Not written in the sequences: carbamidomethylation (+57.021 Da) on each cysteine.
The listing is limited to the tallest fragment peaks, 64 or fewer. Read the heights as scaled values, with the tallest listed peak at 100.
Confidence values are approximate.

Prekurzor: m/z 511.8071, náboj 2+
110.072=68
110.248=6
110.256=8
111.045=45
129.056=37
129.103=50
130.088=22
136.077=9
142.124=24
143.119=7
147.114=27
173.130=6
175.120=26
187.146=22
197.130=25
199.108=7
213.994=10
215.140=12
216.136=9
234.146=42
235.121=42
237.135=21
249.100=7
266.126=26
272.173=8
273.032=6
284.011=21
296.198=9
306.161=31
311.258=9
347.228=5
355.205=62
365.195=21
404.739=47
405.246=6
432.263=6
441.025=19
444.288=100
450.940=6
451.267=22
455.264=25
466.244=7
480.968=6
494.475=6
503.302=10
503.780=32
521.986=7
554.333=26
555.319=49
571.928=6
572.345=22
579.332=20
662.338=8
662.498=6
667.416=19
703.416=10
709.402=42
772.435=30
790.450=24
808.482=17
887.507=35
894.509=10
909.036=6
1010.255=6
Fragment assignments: y1 +K = 147.11, y2 +S = 234.15, y3 +L = 347.23, y4 +P = 444.29, y5 +Q = 572.35, y6 +H = 709.40, y6 2+ = 355.21, y7 +V = 808.48, y7 2+ = 404.74, y8 2+ +T = 455.26, b2 +LT = 215.14, b4 +VH = 451.27, b5 +Q = 579.33, y1-H2O = 129.10, y1-NH3 = 130.09, y2-H2O = 216.14, y5-H2O = 554.33, y5-NH3 = 555.32, b2-H2O = 197.13, b3-H2O = 296.20, b7-NH3 = 772.44, a2 = 187.15, VH internal = 237.14, HQ internal = 266.13, VHQ internal = 365.20, TVHQ internal = 466.24, Imm-H = 110.07
Top candidate: LTVHQPLSK
Confidence: firm
Not ruled out: none close
Modified residues: none
Intensity explained: 61%
Bonds covered: 8 of 8
Organism: Homo sapiens
Residues the ladder does not order: none

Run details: Source organism: Homo sapiens. MS2 fragmentation method: HCD.